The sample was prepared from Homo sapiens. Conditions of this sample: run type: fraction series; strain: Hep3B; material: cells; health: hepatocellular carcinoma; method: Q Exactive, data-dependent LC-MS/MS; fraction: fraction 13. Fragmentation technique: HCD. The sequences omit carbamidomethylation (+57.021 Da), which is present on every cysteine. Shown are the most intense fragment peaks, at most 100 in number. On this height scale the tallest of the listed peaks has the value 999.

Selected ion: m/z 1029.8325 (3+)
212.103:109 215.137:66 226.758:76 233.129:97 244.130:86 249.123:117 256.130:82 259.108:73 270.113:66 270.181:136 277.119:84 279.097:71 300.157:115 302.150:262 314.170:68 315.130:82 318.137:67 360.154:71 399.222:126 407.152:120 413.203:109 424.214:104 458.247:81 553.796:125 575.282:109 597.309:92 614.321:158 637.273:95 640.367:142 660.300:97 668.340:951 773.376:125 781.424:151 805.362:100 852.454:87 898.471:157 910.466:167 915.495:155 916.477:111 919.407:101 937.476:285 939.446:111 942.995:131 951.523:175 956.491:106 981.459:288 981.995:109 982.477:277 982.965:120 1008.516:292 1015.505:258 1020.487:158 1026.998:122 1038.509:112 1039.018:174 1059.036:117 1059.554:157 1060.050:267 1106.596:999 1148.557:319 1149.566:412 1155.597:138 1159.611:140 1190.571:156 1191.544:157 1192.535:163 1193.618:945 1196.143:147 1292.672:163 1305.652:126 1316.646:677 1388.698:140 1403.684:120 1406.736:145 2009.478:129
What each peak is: y4 (424.214), y6 +PF (668.340), y7 +L (781.424), y8 +E (910.466), y10 +PV (1106.596), y10++ (553.796), y11 +S (1193.618), y11++ (597.309), y12 +V (1292.672), y13 +N (1406.736), y17++ (956.491), b3 +VVA (270.181), b4 +E (399.222), b6 +LQ (640.367), b13 (1403.684), y13-H2O (1388.698), b9-NH3 (852.454), int. VAE (300.157), int. PFG (302.150), int. AEL (314.170), int. SPVE (413.203)
Top candidate: VVAELQAGTCFINN[+0.9840]YNVSPVELPFGGYK - 0.30; alternatively VVAELQAGTCFINNYNVSPVELPFGGYK at M+1 - 0.30; alternatively VVAELQAGTCFIN[+0.9840]NYNVSPVELPFGGYK - 0.25
Source protein: 4-trimethylaminobutyraldehyde dehydrogenase (ALDH9A1, P49189) | Position in protein: 434-461 | Taxon: Homo sapiens | Observed mass: 3086.476 Da